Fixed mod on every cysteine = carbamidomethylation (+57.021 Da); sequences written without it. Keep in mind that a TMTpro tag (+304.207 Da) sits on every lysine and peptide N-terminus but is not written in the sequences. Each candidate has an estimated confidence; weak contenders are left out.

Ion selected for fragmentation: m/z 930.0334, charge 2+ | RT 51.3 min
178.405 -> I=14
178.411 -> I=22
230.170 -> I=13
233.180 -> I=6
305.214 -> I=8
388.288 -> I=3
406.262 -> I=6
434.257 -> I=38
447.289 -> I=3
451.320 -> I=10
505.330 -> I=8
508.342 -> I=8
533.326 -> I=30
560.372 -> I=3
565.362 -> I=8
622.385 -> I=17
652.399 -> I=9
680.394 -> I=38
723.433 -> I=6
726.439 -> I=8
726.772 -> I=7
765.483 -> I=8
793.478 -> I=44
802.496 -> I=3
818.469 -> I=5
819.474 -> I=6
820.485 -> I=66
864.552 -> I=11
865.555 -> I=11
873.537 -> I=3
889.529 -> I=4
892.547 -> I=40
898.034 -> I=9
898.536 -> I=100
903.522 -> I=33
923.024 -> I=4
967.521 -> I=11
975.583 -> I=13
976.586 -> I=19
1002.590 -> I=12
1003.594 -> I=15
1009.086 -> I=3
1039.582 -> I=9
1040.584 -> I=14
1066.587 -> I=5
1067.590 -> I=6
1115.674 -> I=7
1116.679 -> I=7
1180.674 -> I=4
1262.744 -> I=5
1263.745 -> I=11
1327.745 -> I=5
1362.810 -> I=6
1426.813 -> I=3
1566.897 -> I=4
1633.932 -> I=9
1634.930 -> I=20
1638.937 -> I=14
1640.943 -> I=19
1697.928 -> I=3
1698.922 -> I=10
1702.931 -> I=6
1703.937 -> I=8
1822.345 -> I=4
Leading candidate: EVFLVM[Oxidation]PTGGGK, 0.99
Mass error: +0.2 ppm
Backbone bonds with an ion: 11 of 11
Protein match: ATP-dependent DNA helicase Q1 (RECQL, P46063)
Residues: 108-119
Measured neutral mass: 1858.052 Da
Peak identities:
tag ion	305.214
a1+	406.262
b1+	434.257
y1+	451.320
a2+	505.330
y2+	508.342
b2+	533.326
y3+	565.362
y4+	622.385
a3+	652.399
b3+	680.394
y5+	723.433
a4+	765.483
b4+	793.478
y6+	820.485
a5+	864.552
a5+ isotope	865.555
b5+	892.547
p-CH4SO++	898.034
y7-CH4SO+	903.522
y7+	967.521
b6-CH4SO+	975.583
y8-CH4SO+	1002.590
b6+	1039.582
y8+	1066.587
y8+ isotope	1067.590
y9-CH4SO+	1115.674
y9-CH4SO+ isotope	1116.679
y10-CH4SO+	1262.744

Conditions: The sample material stems from Homo sapiens. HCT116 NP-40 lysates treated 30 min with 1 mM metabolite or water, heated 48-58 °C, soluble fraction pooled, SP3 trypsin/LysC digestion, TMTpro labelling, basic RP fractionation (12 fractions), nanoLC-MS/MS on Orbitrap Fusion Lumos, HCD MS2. Recorded for this sample: strain: HCT116; material: cell lysate; extract: soluble fraction after 48-58 °C heat gradient; multiplexed treatments: water control, O-acetyl-ADP-ribose, ADP-ribose, nicotinamide, NAD, AMP (1 mM each). Digestion: trypsin. Recorded with HCD fragmentation (instrument: Orbitrap Fusion Lumos).